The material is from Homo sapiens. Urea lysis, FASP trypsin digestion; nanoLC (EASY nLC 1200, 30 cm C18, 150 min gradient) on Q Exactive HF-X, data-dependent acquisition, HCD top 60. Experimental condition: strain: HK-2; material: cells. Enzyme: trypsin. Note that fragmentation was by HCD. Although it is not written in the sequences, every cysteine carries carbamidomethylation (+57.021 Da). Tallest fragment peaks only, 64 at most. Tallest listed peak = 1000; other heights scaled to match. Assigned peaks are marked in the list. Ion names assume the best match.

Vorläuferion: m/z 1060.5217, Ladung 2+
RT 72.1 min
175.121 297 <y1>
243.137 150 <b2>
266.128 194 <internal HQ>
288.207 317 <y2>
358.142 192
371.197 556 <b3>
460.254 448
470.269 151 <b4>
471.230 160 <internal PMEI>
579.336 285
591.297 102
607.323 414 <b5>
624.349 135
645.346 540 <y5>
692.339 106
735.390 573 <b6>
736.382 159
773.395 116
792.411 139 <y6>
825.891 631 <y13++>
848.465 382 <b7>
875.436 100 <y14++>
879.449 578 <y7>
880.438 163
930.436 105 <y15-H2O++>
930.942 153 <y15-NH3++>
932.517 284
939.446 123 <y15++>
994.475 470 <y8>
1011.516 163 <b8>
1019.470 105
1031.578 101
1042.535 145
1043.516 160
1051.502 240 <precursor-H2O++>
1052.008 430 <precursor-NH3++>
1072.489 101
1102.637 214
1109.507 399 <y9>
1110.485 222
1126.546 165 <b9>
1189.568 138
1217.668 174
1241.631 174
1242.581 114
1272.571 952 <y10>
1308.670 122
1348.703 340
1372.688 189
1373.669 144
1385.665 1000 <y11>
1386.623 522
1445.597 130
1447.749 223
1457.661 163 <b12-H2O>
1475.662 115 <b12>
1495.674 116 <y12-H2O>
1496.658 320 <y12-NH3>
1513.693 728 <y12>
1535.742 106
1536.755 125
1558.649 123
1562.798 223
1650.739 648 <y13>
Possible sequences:
  LEQVHQLYDDSFPMEIR, 0.99
Elemental formula: C94H142N24O30S
Calculated monoisotopic mass: 2119.0044 Da
Precursor error: +11.5 ppm
Share of listed intensity explained: 66%
Bonds covered: 13 of 16
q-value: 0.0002
Protein's organism: Homo sapiens
Observed mass: 2119.029 Da
Peptide ends: one end was not made by the enzyme